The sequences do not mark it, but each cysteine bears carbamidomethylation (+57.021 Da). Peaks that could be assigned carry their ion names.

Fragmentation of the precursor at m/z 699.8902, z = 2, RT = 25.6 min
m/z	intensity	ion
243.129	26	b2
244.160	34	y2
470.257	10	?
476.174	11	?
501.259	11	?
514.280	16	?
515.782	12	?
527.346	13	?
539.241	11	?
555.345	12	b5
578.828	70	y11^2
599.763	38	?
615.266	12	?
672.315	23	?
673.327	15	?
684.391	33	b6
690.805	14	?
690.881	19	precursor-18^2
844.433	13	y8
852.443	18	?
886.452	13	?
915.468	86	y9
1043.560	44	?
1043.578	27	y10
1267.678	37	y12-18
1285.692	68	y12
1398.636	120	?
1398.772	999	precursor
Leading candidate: IELKAEEAGITPK
P(correct): 99%
Other candidates: none
Modifications: none
Formula: C62H107N15O21
Theoretical neutral mass: 1397.7766 Da
Precursor mass error: -7.7 ppm
Matched intensity: 79%
Cleavages seen: 7 of 12
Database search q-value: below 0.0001

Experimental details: Proteins were cut into peptides with trypsin.